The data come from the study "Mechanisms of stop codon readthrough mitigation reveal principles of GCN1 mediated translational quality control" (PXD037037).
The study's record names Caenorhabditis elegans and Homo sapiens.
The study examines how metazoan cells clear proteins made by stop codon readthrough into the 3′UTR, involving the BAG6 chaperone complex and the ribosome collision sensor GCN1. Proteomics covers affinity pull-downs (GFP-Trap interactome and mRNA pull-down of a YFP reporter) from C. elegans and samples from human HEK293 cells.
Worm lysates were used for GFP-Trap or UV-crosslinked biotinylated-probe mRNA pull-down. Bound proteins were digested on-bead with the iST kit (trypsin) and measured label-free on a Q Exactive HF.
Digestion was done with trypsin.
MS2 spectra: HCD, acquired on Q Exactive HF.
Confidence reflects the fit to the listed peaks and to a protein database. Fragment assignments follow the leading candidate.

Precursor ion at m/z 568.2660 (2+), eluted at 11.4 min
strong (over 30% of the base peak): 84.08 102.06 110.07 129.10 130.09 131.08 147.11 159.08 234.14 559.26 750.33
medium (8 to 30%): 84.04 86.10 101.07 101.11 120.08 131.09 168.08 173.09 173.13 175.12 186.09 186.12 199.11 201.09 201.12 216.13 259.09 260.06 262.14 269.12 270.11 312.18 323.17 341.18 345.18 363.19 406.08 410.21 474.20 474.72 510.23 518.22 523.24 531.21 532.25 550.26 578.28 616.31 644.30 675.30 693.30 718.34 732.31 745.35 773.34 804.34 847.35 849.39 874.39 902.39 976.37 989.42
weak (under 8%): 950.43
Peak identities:
  147.11 y1 +K
  234.14 y2 +S
  363.19 y3 +E
  644.30 b6
  773.34 b7 +E
  902.39 b8 +E
  989.42 b9 +S
  129.10 y1-H2O
  130.09 y1-NH3
  216.13 y2-H2O
  345.18 y3-H2O
  616.31 a6
  745.35 a7
  559.26 precursor-H2O²⁺
  84.04 immonium E-H2O
  84.08 immonium K-NH3
  86.10 immonium L/I
  101.11 immonium K
  102.06 immonium E
Plausible peptides:
- RDSDGIEESK 98%
Error: +1.9 ppm; Intensity explained: 46%; Cleavages seen: 4 of 9; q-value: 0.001; Protein's organism: Caenorhabditis elegans; Stretches of unproven order: R1-I6
Likely also present: QGTVGDNTTDK/2 at m/z 568.26, with b2 186.09, y2 262.14, y5 578.28, y6 693.30, y7 750.33, y8 849.39, b9 874.39